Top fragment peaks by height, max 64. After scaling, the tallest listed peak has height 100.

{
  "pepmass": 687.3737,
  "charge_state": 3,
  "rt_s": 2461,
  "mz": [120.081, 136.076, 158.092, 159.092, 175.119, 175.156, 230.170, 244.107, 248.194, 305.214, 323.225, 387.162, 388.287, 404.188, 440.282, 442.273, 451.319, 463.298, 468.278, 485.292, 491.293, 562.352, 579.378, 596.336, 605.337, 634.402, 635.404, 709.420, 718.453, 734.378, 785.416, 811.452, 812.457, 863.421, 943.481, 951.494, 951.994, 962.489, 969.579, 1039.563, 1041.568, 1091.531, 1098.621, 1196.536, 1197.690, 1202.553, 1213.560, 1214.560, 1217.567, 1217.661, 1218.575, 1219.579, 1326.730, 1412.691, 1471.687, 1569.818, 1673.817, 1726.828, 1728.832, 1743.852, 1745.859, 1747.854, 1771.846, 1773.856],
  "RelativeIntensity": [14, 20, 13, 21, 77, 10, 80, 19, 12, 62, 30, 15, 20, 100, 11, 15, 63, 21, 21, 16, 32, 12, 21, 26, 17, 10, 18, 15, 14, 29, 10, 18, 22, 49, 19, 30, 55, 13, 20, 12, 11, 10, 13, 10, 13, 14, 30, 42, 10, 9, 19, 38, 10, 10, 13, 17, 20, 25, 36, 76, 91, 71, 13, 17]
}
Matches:
- (+304.21)-WNEEVEAYRQK(+304.21), probability 99%
Modified residues: a TMTpro tag on the N-terminus and a TMTpro tag on K11; Chemical formula: C80[13C]14H144N20[15N]4O27; Error: +0.4 ppm; Intensity explained: 28%; Organism: Rattus norvegicus; Residues the ladder does not order: A7-R9
Fragment annotation: 451.32 y1, 579.38 y2, 969.58 y5, 485.29 y5(2+), 1098.62 y6, 1197.69 y7, 1326.73 y8, 1569.82 y10, 785.42 y10(2+), 491.29 b1, 605.34 b2, 734.38 b3, 863.42 b4, 962.49 b5, 1091.53 b6, 562.35 y2-NH3, 718.45 y3-NH3, 463.30 a1, 136.08 imm(Y), 159.09 imm(W), 305.21 whole tag

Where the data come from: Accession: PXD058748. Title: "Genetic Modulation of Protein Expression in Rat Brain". Species of origin: Rattus norvegicus. Experimental condition: material: whole brain. Protease: trypsin. MS/MS on Orbitrap Fusion, fragmentation by HCD.